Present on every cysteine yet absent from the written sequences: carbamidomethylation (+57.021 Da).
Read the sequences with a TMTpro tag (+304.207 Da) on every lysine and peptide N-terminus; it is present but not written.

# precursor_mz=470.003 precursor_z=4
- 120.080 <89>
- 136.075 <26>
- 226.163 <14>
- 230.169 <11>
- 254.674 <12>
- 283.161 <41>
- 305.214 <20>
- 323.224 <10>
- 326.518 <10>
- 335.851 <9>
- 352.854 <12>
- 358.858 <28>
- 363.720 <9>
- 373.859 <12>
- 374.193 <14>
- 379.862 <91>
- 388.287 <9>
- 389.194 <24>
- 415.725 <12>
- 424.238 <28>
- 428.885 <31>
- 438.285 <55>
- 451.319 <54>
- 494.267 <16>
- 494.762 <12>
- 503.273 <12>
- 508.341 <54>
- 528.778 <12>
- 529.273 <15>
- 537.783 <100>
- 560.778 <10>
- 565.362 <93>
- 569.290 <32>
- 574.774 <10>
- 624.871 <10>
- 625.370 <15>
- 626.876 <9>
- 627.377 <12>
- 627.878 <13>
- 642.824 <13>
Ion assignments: y3 (565.362), F immonium (120.080), y2 (508.341), y1 (451.319), b4+++ (283.161), b4++ (424.238), b7+++ (389.194), cleaved tag (305.214), b6-H2O++ (494.267), y1++ (226.163), y2++ (254.674), b6++ (503.273), b6-NH3++ (494.762), b4-NH3++ (415.725), b7-NH3++ (574.774), b6+++ (335.851)
Matches:
- RRDDASCFGGK [99%]
Chemical formula: C66[13C]14H131N21[15N]4O24S | Backbone bonds with an ion: 6 of 10 | Source protein: Splicing regulator ARVCF (ARVCF, O00192) | Precursor neutral mass: 1875.983 Da

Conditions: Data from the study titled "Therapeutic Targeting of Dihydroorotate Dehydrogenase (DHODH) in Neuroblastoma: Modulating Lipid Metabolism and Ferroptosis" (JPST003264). organism=Homo sapiens. Sample conditions: strain: SK-N-BE(2)C; material: cells; medium: DMEM with 10% fetal bovine serum; mixed conditions: Regorafenib vs DMSO vehicle, DHODH shRNA knockdown vs LacZ control; fraction: fraction 7. Protease used: trypsin. Fragmentation: HCD; instrument: Orbitrap Fusion Lumos.